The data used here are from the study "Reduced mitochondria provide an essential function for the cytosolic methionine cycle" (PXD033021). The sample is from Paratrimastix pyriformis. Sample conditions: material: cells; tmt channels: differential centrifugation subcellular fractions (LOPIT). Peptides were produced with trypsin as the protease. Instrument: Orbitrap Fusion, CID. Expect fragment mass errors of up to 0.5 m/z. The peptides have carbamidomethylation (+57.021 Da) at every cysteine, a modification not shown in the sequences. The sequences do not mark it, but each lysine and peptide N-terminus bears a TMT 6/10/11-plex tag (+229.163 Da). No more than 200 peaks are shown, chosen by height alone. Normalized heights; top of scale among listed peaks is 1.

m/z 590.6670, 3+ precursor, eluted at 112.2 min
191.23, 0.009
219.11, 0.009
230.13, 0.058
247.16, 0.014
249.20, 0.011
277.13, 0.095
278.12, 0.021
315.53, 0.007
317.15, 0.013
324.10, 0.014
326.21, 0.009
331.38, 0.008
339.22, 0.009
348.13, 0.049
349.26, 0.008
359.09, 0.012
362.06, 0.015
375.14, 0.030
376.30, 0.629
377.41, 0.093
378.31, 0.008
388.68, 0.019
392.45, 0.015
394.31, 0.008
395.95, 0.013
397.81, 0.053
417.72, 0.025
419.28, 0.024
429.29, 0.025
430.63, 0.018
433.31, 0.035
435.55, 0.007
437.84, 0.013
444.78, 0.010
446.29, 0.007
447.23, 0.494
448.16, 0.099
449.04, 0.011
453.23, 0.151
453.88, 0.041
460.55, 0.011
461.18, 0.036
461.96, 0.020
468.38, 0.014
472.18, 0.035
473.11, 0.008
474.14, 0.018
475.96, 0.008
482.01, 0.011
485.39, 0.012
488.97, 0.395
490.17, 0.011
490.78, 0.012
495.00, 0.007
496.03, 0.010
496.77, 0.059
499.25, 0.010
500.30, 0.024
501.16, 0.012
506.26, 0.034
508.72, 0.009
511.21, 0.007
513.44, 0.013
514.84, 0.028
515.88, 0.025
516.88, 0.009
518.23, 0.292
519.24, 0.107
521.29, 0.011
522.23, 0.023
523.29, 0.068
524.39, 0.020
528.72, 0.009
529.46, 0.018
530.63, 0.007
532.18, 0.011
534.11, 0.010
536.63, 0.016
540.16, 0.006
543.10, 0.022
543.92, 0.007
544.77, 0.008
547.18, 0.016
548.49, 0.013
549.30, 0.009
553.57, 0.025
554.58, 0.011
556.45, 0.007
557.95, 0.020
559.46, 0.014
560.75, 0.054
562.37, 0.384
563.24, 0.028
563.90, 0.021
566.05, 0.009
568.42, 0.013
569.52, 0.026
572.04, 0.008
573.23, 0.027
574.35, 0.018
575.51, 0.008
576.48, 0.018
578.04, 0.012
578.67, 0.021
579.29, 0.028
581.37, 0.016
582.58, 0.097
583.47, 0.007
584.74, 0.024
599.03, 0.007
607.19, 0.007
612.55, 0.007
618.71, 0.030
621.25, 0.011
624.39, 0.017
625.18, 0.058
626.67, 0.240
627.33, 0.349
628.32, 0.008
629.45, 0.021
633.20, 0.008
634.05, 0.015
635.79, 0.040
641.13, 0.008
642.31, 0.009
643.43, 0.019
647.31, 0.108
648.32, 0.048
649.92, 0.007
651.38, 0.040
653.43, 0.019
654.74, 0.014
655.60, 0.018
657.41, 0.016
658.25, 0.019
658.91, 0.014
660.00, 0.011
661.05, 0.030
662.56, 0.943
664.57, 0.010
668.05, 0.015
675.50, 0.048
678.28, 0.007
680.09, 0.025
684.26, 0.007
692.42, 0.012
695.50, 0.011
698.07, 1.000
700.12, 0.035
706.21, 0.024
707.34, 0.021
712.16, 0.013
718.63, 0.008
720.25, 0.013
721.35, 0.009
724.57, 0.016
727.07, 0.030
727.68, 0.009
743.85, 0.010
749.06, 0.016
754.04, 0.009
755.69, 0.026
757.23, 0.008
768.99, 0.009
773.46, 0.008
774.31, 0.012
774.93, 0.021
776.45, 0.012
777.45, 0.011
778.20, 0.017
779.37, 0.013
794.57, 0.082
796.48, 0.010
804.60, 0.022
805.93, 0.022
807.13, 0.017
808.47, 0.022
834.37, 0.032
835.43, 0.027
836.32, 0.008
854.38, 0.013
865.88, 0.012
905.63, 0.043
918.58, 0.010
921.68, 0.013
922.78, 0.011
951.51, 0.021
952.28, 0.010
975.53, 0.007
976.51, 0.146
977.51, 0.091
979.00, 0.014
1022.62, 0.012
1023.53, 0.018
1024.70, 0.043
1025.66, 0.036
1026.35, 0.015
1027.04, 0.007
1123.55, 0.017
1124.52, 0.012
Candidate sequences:
#1 LEAYQAAFEAAK | 0.99
Modifications: only the fixed ones; Theoretical neutral mass: 1768.9765 Da; Mass error: +1.5 ppm; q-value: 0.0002; Protein match: Clathrin heavy chain (PAPYR_10260, A0ABQ8U846); Location: 1242-1253; Taxon: Paratrimastix pyriformis; Order taken from the database: L1-E2, A3-Q5
Ion assignments: 376.30 [y1], 377.41 [y1 13C], 429.29 [y2-H2O], 433.31 [y6²⁺], 447.23 [y2], 448.16 [y2 13C], 453.23 [b6²⁺], 472.18 [b2], 473.11 [b2 13C], 488.97 [b7²⁺], 500.30 [y3-H2O], 518.23 [y3], 519.24 [y3 13C], 562.37 [b8²⁺], 626.67 [b9²⁺], 647.31 [y4], 648.32 [y4 13C], 662.56 [b10²⁺], 698.07 [b11²⁺], 794.57 [y5], 834.37 [b5], 976.51 [b7], 977.51 [b7 13C]